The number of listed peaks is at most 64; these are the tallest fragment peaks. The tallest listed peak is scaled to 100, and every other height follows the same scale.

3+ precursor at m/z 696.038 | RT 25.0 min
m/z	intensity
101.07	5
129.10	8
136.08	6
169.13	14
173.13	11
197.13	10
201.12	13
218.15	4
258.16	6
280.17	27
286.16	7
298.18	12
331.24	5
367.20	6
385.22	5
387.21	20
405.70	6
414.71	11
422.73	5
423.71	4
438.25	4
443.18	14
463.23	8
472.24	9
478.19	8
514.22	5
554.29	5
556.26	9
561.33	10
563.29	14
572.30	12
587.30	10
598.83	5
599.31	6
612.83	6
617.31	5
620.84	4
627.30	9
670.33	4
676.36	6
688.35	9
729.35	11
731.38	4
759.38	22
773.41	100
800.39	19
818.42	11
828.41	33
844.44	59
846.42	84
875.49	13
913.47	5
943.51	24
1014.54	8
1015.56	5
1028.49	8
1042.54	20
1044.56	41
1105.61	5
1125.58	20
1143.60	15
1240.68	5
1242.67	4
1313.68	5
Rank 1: ARDIMTASPVTVAPDTEIAK
Reliability: high, 99%
Elemental formula: C89H152N24O31S
Share of listed intensity explained: 82%
Backbone bonds with an ion: 13 of 19
Protein: CBS domain protein (DVU_1911, Q72AT0)
Residues: 4-23
Protein's organism: Nitratidesulfovibrio vulgaris
Observed mass: 2085.092 Da
Order not shown by the fragments: A1-M5, T16-E17, A19-K20
Peak labels: y7 773.41, b8 846.42, y8 844.44, y10 1044.56, b8-18 828.41, internal PVT-18 280.17, y9 943.51, b7 759.38, y7^2 387.21, b10 1042.54, b11-18 1125.58, b11 1143.60, internal PDTE 443.18, b11-18^2 563.29, internal PV-28 169.13, y2-17 201.12, b11^2 572.30, internal PVT 298.18, a8 818.42, b8-18^2 414.71, y5 561.33, internal PV 197.13, b5 587.30, b6 688.35, internal PDTEIA 627.30, b9^2 472.24, internal PDTEI 556.26, a10 1014.54, y1-18 129.10, b9-18^2 463.23, y6 676.36, b12-18^2 612.83, internal RDI 385.22, y12 1240.68, y3 331.24, y8^2 422.73, b12 1242.67, b4-18 438.25, y12^2 620.84, b8^2 423.71, y2 218.15, b6-18 670.33

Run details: The study covers Nitratidesulfovibrio vulgaris str. Hildenborough and Methanococcus maripaludis S2. Experimental condition: material: whole cells; medium: CCMA medium, anaerobic, 37 °C; time: stationary phase. Protein digestion was performed with trypsin. MS/MS on Orbitrap Exploris 480, fragmentation by HCD.